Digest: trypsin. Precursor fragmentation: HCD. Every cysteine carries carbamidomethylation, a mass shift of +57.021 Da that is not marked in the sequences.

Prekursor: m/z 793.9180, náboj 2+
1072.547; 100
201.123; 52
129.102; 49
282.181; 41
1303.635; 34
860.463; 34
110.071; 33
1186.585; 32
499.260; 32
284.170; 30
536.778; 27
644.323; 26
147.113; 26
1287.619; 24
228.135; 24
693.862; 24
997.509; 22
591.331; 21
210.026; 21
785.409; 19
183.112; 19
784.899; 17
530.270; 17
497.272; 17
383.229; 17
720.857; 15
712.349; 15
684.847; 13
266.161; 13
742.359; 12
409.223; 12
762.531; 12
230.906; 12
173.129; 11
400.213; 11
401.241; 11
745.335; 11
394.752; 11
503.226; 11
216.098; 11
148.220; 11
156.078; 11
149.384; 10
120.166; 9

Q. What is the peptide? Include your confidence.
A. VTVTNPDTGRYVHK [very strong, 99%]

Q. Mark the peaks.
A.
- 110.071: immonium H
- 129.102: y1-H2O
- 147.113: y1
- 173.129: a2
- 183.112: b2-H2O
- 201.123: b2
- 216.098: TN internal
- 266.161: y2-H2O
- 282.181: b3-H2O
- 284.170: y2
- 383.229: b4-H2O
- 401.241: b4
- 497.272: b5-H2O
- 536.778: y9++
- 644.323: y11++
- 684.847: y12-H2O++
- 693.862: y12++
- 712.349: b13-NH3++
- 720.857: b13++
- 784.899: p-H2O++
- 785.409: p-NH3++
- 860.463: y7
- 1072.547: y9
- 1186.585: y10
- 1287.619: y11
- 1303.635: b12

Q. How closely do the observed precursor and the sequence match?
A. m/z (calc) = 793.9179; error = +0.1 ppm.

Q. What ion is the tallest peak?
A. Assignment for m/z 1072.547: y9, i.e. the last 9 residues (PDTGRYVHK), charge 1+.

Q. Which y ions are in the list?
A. y1, y2, y7, y9, y10, y11 and y12.